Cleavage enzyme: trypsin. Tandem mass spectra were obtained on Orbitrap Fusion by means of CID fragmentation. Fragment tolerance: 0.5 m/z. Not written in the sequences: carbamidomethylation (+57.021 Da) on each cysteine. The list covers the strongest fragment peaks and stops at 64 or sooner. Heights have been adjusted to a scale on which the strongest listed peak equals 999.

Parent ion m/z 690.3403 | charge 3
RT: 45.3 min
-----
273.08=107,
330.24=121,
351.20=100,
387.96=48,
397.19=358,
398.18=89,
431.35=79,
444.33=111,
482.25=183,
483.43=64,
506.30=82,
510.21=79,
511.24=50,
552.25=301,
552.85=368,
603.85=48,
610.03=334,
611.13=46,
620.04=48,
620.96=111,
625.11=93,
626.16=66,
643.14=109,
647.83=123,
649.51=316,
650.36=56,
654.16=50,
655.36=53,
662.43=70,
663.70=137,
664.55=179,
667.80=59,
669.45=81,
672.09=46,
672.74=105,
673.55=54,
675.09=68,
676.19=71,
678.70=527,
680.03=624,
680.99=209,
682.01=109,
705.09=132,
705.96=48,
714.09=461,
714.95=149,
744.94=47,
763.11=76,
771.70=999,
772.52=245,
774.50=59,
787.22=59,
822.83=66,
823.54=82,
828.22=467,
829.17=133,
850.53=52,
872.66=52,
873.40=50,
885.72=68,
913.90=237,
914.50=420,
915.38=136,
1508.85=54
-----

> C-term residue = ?
Residue: arginine (R).

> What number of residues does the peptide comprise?
18 residues.

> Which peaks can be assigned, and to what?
[(431.35, "y3"), (273.08, "y4^2+"), (330.24, "y5^2+"), (774.50, "y6"), (387.96, "y6^2+"), (444.33, "y7^2+"), (552.25, "y9^2+"), (620.96, "y10^2+"), (649.51, "y11^2+"), (714.09, "y12^2+"), (771.70, "y13^2+"), (828.22, "y14^2+"), (885.72, "y15^2+"), (913.90, "y16^2+"), (610.03, "y16^3+"), (643.14, "b6"), (705.09, "y12-H2O^2+"), (397.19, "b4-H2O"), (510.21, "b5-H2O"), (398.18, "b4-H2O 13C")]

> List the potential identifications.
ELGDIDEGHSEIDDLKQR, 0.99